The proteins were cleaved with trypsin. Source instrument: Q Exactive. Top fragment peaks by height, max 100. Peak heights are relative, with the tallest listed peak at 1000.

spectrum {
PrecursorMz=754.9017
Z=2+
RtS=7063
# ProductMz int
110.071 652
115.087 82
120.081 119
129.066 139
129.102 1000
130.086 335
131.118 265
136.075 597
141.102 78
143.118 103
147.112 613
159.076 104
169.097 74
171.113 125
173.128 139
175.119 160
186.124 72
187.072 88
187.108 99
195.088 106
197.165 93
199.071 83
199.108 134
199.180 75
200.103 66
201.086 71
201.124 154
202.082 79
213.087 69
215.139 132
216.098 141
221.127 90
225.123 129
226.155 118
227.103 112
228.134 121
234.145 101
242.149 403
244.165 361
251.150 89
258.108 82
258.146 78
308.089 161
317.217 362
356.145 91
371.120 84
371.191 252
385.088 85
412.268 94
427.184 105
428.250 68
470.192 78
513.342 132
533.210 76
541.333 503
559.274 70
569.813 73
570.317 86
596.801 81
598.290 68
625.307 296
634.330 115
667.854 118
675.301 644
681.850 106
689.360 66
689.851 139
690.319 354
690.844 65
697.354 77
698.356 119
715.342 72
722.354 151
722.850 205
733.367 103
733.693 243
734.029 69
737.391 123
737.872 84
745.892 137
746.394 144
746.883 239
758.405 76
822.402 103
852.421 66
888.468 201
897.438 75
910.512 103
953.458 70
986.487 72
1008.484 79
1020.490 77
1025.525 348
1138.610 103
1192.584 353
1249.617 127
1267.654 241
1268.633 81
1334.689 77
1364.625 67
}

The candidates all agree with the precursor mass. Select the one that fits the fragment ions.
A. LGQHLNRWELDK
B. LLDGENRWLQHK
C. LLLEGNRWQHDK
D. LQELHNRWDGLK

(D)
Ion matches (b and y): 4 for A, 3 for B, 3 for C and 16 for D.

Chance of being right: 99%
Fragment ions:
110.07  imm. H
129.10  y1-H2O
130.09  y1-NH3
147.11  y1
225.12  b2-NH3
242.15  b2
317.22  y3
371.19  b3
569.81  y9(2+)
570.32  y9(2+) isotope
596.80  b9(2+)
625.31  b10(2+)
634.33  y10(2+)
681.85  b11(2+)
689.36  y11-H2O(2+)
689.85  y11-NH3(2+)
698.36  y11(2+)
745.89  prec-H2O(2+)
746.39  prec-NH3(2+)
888.47  y7
1025.53  y8
1138.61  y9
1192.58  b9
1249.62  b10
1267.65  y10